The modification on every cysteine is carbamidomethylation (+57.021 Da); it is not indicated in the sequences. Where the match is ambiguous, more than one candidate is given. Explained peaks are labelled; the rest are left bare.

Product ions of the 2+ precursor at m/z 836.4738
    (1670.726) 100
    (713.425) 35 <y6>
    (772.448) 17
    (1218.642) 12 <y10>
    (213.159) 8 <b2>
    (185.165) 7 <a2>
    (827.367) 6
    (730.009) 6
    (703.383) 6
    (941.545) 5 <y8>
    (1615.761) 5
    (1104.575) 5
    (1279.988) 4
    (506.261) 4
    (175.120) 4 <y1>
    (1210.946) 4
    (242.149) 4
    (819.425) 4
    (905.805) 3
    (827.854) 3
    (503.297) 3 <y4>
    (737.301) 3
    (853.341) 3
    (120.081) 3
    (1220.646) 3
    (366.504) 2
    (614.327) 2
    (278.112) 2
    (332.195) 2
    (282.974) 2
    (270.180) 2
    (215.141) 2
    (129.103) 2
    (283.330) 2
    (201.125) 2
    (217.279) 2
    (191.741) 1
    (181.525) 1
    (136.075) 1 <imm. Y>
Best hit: VILQNYDIPIVQTR - 90%
Modifications: none
Elemental formula: C76H126N20O22
Monoisotopic mass: 1670.9356 Da
Error: -1.5 ppm
Explained intensity: 27%
Backbone bonds with an ion: 6 of 13
From protein: Succinyl-CoA ligase, putative (PF3D7_1437700, Q8IL89)
Taxon: Plasmodium falciparum
Neutral mass: 1670.933 Da
Residues whose order the peaks leave open: V1-I2, L3-Q4, N5-Y6, D7-I8, P9-I10, V11-T13

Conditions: Taxon: Plasmodium falciparum 3D7. Recorded for this sample: strain: 3D7; material: schizont-stage parasites (saponin-lysed infected erythrocytes); treatment: vehicle (DMSO); time: 11 hours labelling, 34 to 45 hours post-invasion; medium: RPMI 1640 with Albumax II; extract: YnMyr-labelled proteins, neutravidin enriched. Enzymatic digestion was performed using trypsin. MS used: Q Exactive.